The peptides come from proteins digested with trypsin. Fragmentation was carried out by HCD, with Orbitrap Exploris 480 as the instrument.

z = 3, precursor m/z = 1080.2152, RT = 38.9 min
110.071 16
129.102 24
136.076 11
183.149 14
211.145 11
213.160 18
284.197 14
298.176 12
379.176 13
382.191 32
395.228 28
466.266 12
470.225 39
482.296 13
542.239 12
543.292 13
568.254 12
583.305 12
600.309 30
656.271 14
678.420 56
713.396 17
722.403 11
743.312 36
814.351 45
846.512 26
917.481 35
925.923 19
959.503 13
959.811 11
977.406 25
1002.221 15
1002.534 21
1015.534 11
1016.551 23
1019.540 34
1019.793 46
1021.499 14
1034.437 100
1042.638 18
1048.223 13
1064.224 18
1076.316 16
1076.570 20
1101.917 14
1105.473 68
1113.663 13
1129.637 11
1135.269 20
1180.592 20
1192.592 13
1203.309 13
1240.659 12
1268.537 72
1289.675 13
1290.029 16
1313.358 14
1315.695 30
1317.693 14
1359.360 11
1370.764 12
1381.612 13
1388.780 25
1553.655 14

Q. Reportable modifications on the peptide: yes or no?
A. No, nothing to report.

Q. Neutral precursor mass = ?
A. That works out to 3237.624 Da: (m/z − 1.00728) × 3.

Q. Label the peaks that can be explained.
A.
ion	m/z
y9	1034.437
y11	1268.537
y10	1105.473
b7	678.420
y7	814.351
PLSGD internal	470.225
y6	743.312
PTPV internal	395.228
b9	846.512
y8	977.406
b15	1388.780
y17²⁺	925.923
b11	1042.638
b2	213.160
b3	284.197
PL-CO internal	183.149
y12	1381.612
b5	482.296
b12	1113.663
y3	379.176
PLSGDI internal	583.305
b15-H2O	1370.764
TPV internal	298.176
y4	542.239
imm Y	136.076
PL internal	211.145

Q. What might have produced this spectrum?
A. IVAPTPVPAPVATSSPLSGDIYAGYASNYTCR (almost certain)